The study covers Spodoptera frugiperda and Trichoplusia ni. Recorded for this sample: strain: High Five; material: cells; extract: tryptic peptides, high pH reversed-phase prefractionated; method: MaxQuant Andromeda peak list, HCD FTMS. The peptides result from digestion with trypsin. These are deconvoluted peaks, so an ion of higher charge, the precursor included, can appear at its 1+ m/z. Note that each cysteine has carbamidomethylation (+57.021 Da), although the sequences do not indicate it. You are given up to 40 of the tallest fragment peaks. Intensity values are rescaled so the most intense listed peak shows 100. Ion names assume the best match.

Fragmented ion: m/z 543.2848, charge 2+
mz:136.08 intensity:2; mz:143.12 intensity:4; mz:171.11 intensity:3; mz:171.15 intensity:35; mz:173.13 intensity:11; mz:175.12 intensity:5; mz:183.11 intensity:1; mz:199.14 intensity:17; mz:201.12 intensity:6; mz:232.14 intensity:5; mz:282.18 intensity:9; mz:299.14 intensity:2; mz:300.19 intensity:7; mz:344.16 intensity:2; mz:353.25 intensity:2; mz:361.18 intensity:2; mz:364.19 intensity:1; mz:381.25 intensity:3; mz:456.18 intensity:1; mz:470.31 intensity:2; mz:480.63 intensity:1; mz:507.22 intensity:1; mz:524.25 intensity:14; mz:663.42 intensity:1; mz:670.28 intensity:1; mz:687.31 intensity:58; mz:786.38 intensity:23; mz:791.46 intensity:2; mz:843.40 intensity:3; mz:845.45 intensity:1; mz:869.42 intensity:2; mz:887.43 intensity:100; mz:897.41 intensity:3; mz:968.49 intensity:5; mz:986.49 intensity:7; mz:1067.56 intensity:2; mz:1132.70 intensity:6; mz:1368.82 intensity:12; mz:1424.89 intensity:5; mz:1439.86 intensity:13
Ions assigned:
- 175.12: y1
- 232.14: y2
- 361.18: y3
- 524.25: y4
- 687.31: y5
- 344.16: y5++
- 786.38: y6
- 887.43: y7
- 986.49: y8
- 199.14: b2
- 300.19: b3
- 507.22: y4-NH3
- 670.28: y5-NH3
- 869.42: y7-H2O
- 968.49: y8-H2O
- 282.18: b3-H2O
- 381.25: b4-H2O
- 171.15: a2
- 173.13: int(VT-CO)
- 183.11: int(VT-H2O)
- 201.12: int(VT)
- 364.19: int(TVY)
- 456.18: int(YYE)
- 136.08: imm. Y
Match: VVTVYYEGR (99%)
Modifications: none
Chemical formula: C50H76N12O15
Theoretical neutral mass: 1084.5553 Da
Matched intensity: 84%
Bond coverage: 8 of 8
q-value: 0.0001
Observed mass: 1084.555 Da